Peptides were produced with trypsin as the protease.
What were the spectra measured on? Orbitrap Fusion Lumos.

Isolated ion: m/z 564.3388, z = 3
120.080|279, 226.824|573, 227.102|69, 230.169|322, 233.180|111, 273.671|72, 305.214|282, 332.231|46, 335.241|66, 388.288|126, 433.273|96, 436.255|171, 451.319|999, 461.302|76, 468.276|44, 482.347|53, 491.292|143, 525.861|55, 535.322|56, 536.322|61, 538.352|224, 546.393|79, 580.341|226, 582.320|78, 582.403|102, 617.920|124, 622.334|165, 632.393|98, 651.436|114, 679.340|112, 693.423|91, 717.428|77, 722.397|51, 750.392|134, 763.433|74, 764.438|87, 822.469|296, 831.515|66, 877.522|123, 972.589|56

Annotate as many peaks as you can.
451.319 = y_1 | 538.352 = y_2 | 651.436 = y_3 | 433.273 = b_1 | 580.341 = b_2 | 693.423 = b_3 | 822.469 = b_4 | 120.080 = imm. F | 305.214 = intact tag

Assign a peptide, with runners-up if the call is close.
  [TMTpro]-QFIEFALSK[TMTpro]	firm

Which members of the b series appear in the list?
b1, b2, b3 and b4.

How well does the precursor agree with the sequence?
The calculated m/z is 564.3390, so the error is -0.3 ppm.